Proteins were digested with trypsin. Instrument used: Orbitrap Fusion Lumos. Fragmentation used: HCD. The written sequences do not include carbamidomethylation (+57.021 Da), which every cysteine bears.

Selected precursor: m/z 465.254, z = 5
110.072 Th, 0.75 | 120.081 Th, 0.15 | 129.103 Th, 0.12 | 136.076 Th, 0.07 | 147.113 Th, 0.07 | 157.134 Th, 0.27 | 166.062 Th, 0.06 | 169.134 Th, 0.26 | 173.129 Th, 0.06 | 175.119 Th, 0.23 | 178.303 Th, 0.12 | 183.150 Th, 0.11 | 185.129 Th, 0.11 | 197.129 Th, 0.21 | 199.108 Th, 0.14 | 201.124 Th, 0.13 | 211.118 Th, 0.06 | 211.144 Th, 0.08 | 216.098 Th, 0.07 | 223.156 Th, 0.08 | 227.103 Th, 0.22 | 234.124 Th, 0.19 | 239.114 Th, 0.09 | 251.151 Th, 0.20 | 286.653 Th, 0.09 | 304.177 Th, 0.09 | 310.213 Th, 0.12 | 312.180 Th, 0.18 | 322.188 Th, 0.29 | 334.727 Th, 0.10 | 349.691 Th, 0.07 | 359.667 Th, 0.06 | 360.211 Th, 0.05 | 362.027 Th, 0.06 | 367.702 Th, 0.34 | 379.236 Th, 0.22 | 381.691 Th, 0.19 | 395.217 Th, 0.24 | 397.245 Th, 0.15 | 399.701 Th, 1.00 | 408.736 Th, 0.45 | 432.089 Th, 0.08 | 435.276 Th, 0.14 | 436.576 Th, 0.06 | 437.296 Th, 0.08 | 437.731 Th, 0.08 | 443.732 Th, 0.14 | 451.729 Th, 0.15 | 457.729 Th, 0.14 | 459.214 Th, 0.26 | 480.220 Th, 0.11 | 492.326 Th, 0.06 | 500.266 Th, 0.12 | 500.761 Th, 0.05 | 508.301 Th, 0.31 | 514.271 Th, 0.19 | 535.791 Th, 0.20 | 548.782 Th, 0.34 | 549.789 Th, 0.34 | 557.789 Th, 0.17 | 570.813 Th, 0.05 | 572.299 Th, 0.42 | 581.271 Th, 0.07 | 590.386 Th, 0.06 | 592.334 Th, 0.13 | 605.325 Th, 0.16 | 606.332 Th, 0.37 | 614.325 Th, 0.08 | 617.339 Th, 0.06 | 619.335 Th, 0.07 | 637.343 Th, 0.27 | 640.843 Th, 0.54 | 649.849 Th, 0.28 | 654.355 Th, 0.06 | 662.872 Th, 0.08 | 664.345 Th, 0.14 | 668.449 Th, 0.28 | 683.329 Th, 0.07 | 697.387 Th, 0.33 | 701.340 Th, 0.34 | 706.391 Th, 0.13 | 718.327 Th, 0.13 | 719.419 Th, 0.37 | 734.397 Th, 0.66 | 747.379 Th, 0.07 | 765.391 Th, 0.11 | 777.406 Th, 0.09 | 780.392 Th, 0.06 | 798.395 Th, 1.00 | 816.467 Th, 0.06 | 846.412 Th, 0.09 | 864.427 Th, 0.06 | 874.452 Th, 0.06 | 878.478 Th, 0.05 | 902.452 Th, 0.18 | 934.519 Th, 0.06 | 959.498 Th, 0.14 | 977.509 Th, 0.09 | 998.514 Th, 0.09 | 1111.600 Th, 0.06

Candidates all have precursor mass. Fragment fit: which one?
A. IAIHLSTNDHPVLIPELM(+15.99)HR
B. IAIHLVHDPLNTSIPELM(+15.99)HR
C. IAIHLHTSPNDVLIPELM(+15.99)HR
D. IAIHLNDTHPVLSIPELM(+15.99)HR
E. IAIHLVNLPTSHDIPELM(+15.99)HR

The peptide is IAIHLNDTHPVLSIPELM(+15.99)HR (D). For the b and y ions, the match counts are 12 for A, 13 for B, 12 for C, 18 for D and 11 for E.

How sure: 0.99
Fragment annotation: 175.119 [y1]; 312.180 [y2]; 459.214 [y3]; 572.299 [y4]; 286.653 [y4^2]; 701.340 [y5]; 798.395 [y6]; 399.701 [y6^2]; 998.514 [y8]; 1111.600 [y9]; 654.355 [y11^2]; 436.576 [y11^3]; 185.129 [b2]; 435.276 [b4]; 878.478 [b8]; 606.332 [b11^2]; 662.872 [b12^2]; 706.391 [b13^2]; 395.217 [y3-64]; 508.301 [y4-64]; 637.343 [y5-64]; 683.329 [y5-18]; 734.397 [y6-64]; 780.392 [y6-18]; 367.702 [y6-64^2]; 934.519 [y8-64]; 697.387 [b13-18^2]; 157.134 [a2]; 310.213 [internal PVL]; 322.188 [internal AIH]; 397.245 [internal PVLS]; 480.220 [internal HLND]; 110.072 [imm. H]